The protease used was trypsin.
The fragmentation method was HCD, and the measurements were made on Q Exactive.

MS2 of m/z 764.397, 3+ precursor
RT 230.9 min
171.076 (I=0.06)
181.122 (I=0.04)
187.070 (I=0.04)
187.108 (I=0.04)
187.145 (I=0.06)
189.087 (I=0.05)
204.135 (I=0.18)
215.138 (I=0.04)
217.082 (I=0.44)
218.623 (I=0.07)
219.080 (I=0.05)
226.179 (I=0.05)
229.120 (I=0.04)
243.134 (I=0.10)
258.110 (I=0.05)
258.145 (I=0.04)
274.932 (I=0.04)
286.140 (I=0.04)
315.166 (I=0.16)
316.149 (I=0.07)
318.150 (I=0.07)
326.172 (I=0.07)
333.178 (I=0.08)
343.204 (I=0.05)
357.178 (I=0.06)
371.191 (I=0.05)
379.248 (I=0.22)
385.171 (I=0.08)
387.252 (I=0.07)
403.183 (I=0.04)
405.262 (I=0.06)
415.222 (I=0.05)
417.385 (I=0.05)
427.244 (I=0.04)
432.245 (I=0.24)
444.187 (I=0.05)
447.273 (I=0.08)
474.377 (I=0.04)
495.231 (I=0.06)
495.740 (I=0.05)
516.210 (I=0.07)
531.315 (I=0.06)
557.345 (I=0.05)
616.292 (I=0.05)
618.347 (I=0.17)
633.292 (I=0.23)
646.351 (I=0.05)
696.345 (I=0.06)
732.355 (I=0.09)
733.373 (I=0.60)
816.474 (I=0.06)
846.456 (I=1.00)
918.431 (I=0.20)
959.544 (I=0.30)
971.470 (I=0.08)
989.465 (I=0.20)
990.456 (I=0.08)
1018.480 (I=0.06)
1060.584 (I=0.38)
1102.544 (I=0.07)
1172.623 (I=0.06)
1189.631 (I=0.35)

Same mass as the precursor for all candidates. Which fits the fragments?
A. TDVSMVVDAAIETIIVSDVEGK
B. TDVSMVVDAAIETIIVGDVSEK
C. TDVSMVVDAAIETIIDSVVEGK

Choice C, TDVSMVVDAAIETIIDSVVEGK. Count the b and y ions that match: 16 for A, 13 for B and 18 for C.

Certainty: very high
Peaks accounted for: {"y8": 846.456, "y7": 733.373, "b2": 217.082, "y10": 1060.584, "y11": 1189.631, "y9": 959.544, "y4": 432.245, "b6": 633.292, "b9": 918.431, "b10": 989.465, "y2": 204.135, "y6": 618.347, "y3-H2O": 315.166, "IE internal": 243.134, "b7": 732.355, "b4-H2O": 385.171, "y3": 333.178, "b5-H2O": 516.210, "b3": 316.149, "b11": 1102.544, "VSM internal": 318.150, "VDAA internal": 357.178, "y5": 531.315, "TI-CO internal": 187.145, "a2": 189.087, "SM internal": 219.080, "DAAI internal": 371.191, "DAA internal": 258.110, "y4-NH3": 415.222, "VDA internal": 286.140, "b4": 403.183, "y2-NH3": 187.108, "DA internal": 187.070, "TI internal": 215.138, "ID internal": 229.120}